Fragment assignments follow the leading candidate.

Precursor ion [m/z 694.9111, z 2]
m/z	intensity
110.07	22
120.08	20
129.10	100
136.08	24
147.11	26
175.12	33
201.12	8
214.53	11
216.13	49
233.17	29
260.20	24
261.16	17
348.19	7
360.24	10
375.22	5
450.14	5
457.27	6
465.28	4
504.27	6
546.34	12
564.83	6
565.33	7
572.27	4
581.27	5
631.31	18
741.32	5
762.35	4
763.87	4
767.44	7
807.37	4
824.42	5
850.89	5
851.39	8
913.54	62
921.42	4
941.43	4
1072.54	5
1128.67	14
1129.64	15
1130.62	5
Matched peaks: y1+ +K = 147.11, y2+ +L = 260.20, y3+ +D = 375.22, y4+ +E = 504.27, y8+ = 913.54, y8++ = 457.27, y10+ +SK = 1128.67, y10++ = 564.83, b2+ +LF = 261.16, b3+ +S = 348.19, y1-H2O+ = 129.10, a2+ = 233.17, imm. F = 120.08, y10++ isotope = 565.33
Proposed sequence: LFSKPALKEDLK
ID confidence: 0.99
Alternatives: none found
Elemental formula: C65H109N15O18
Calculated mass: 1387.8075 Da
Precursor mass error: +0.1 ppm
Intensity explained: 54%
Bonds covered: 7 of 11
Source protein: Lysine-specific demethylase 3A (Kdm3a, Q6PCM1)
Residues: 760-771
Organism: Mus musculus
Measured neutral mass: 1387.808 Da

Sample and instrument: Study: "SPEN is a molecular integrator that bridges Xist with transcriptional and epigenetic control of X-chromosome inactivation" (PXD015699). Sample from Mus musculus. Protease: trypsin. Fragmentation was carried out by HCD, with Q Exactive HF-X as the instrument.